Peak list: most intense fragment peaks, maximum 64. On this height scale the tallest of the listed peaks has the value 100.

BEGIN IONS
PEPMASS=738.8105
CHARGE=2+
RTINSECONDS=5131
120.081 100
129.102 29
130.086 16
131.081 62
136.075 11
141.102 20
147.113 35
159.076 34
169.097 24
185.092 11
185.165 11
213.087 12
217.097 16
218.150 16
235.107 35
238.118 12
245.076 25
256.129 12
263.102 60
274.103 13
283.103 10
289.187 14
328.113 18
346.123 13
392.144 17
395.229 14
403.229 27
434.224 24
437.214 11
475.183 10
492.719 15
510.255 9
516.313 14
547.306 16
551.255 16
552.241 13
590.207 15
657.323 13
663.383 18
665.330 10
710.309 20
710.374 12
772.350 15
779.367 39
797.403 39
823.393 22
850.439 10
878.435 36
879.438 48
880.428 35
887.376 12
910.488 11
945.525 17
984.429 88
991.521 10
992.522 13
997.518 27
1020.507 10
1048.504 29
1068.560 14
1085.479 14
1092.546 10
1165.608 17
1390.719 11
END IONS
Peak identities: 120.081 (imm(F)); 129.102 (y1-H2O+); 130.086 (y1-NH3+); 147.113 (y1+); 235.107 (a2+); 263.102 (b2+); 328.113 (int(PDD)); 346.123 (int(DET)); 392.144 (b3+); 395.229 (y3+); 475.183 (b4-H2O+); 492.719 (y8++); 510.255 (y4+); 590.207 (int(PDDFD)); 657.323 (y5+); 772.350 (y6+); 887.376 (y7+); 984.429 (y8+); 1085.479 (y9+)
Peptide: FDETPDDFDTFK, probability 99%
Modifications: none
Matched intensity: 37%
Backbone bonds with an ion: 9 of 11
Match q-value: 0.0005
Observed mass: 1475.606 Da
Likely also present: LGEHNIDVLEGNEQFINAAK, charge 3, m/z 737.70; its peaks: 218.150 (y2+); 289.187 (y3+); 403.229 (y4+); 437.214 (b4+); 516.313 (y5+); 551.255 (b5+); 663.383 (y6+); 779.367 (b7+); 878.435 (b8+); 991.521 (b9+)

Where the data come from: The biological source of the sample is Marchantia polymorpha. Protease for the digest: trypsin. Run on Orbitrap Exploris 480, fragmented with HCD.